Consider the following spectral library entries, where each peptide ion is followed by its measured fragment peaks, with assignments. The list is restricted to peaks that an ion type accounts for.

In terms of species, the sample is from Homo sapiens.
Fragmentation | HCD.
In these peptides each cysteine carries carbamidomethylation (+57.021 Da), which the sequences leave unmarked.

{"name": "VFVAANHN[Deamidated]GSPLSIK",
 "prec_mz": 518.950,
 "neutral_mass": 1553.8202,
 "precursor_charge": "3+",
 "ms2": [[110.072,10,"imm(H)"],[120.082,79,"imm(F)"],[129.103,13,"y1-H2O"],[130.087,12,"y1-NH3"],[143.119,9,"int VA-CO"],[147.114,22,"y1"],[171.114,10,"int VA"],[201.125,4,"int LS"],[219.151,100,"a2"],[247.146,44,"b2"],[252.112,4,"int NH"],[260.198,12,"y2"],[318.183,5,"int FVA"],[347.232,14,"y3"],[394.184,4,"int AANH"],[468.255,6,"y9-H2O^2+"],[477.260,18,"y9^2+"],[525.768,5,"y10-NH3^2+"],[534.281,10,"y10^2+"],[557.371,11,"y5"],[561.289,7,"y11-NH3^2+"],[569.800,12,"y11^2+"],[596.309,3,"y12-H2O^2+"],[596.808,9,"y12-NH3^2+"],[605.319,40,"y12^2+"],[645.850,5,"y13-H2O^2+"],[646.343,9,"y13-NH3^2+"],[654.854,44,"y13^2+"],[701.425,25,"y7"],[719.879,4,"y14-NH3^2+"],[728.389,20,"y14^2+"],[816.453,35,"y8"],[953.513,11,"y9"],[1067.555,4,"y10"]]}
Estimated probability: 0.99